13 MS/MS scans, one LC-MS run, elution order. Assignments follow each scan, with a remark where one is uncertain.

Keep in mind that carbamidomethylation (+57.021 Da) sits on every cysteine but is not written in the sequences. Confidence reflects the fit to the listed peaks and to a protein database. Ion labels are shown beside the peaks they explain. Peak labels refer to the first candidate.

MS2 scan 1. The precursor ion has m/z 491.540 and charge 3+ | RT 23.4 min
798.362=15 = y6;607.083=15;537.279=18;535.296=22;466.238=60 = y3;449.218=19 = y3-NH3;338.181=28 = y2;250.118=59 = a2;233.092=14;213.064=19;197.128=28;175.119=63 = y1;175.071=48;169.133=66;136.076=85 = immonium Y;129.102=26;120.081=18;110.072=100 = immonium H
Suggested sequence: NYMHEGQM(+15.99)QYR, 0.75 or NYM(+15.99)HEGQMQYR, 0.15

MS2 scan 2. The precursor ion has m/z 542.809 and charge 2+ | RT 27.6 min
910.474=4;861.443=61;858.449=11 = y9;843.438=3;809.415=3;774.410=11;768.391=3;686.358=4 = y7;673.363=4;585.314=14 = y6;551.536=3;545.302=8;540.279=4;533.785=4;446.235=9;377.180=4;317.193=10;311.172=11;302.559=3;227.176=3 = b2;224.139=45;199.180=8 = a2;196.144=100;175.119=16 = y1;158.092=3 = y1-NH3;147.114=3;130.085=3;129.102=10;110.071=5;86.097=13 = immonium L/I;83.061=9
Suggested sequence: ILTATPAGGQR, 0.90

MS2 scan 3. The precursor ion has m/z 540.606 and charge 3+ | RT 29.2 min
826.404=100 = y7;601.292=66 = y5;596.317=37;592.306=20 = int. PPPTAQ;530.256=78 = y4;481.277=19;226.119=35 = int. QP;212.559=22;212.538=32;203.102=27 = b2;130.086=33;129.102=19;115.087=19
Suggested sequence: TTPPPTAQPQAPEER, 0.90

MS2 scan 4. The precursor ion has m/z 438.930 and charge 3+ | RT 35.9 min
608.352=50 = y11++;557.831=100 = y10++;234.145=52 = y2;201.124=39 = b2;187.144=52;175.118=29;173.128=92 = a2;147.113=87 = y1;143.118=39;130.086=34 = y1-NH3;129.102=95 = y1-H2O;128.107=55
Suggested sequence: VTLTRPVLNSSK, 0.45 or VTLTRPVINSSK, 0.45

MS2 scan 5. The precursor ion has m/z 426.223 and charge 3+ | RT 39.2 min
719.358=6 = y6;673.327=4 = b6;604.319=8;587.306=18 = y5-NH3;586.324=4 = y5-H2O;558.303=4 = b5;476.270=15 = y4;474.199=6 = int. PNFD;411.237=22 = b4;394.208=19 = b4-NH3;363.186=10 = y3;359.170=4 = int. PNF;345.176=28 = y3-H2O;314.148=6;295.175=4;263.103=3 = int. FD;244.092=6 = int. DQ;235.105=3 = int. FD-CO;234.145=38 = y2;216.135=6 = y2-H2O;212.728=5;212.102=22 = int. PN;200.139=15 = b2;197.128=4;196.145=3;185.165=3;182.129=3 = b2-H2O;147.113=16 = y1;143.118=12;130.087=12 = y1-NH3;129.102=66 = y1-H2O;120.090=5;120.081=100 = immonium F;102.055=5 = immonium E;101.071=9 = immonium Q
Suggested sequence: KAPNFDQLESK, 0.99

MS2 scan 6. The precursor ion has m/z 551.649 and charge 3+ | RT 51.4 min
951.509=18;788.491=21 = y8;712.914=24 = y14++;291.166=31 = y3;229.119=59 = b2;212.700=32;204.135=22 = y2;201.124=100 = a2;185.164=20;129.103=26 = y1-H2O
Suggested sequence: VELSNGHKVLATISGK, 0.90

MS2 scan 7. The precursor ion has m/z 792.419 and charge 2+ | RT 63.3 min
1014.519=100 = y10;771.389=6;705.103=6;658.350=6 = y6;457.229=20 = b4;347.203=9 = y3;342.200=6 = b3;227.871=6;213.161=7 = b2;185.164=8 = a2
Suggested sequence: LVEDIPATSPVDTAR, 0.90

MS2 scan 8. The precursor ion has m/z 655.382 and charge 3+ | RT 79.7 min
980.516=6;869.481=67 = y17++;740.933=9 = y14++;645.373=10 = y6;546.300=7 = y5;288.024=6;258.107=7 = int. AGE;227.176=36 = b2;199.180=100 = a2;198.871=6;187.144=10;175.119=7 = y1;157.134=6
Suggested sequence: LIAGEVPARDIAIVGQSVR, 0.90

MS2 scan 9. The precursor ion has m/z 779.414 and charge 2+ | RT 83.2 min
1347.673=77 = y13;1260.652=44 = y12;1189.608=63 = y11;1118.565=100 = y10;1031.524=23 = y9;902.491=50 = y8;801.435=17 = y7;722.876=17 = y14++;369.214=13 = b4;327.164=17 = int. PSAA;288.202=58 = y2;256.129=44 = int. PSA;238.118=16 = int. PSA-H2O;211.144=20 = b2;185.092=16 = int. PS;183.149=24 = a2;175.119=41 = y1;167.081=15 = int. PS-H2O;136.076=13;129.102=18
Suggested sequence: IPSAASETEALAELR, 0.99

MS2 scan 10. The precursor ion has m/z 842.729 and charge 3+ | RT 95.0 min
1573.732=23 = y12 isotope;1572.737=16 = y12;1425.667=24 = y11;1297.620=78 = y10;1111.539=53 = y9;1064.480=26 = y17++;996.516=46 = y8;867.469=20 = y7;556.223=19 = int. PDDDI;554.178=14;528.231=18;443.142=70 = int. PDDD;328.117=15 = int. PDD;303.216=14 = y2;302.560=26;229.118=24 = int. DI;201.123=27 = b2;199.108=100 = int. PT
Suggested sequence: SLPTPDDDIFQWDENSTYVRK, 0.90

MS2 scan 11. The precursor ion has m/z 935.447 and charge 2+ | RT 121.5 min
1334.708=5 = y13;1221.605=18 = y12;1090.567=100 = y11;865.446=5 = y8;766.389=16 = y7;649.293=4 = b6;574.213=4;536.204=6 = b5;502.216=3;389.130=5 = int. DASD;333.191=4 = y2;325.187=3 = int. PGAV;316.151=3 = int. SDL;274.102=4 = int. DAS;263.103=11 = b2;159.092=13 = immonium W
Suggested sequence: FDASDLMPGAVGAGTFWK, 0.90

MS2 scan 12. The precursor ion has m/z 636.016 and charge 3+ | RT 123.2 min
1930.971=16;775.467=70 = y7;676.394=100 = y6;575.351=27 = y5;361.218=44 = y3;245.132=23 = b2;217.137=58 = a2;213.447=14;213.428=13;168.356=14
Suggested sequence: MLTLTDNASAIVTTLVSR, 0.90

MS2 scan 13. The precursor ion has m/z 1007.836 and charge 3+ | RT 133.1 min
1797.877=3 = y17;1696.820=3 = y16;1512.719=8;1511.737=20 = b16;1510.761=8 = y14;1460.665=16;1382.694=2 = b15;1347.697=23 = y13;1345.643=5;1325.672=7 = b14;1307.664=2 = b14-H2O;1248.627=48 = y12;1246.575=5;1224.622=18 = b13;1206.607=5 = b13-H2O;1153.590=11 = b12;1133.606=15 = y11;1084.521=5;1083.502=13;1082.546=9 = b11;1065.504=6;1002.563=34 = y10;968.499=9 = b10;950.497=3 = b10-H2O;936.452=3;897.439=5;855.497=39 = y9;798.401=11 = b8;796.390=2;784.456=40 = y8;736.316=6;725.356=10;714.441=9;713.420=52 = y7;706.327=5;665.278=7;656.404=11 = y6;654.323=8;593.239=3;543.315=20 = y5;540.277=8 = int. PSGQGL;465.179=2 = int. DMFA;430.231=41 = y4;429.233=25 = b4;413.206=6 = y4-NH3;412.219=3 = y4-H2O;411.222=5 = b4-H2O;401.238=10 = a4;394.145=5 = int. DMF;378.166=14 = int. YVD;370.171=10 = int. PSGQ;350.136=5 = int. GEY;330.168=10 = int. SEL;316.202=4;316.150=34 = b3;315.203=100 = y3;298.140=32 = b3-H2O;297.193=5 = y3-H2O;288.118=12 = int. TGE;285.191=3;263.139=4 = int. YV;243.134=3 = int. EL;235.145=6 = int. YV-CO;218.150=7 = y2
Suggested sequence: VSELPSGQGLNAATGEYVDMFAAGIIDPAK, 0.99

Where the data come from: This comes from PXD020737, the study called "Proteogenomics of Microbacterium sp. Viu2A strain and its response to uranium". Species: Microbacterium sp. Recorded for this sample: strain: Viu2A. The protease here was trypsin. The measurements were made on Q Exactive HF.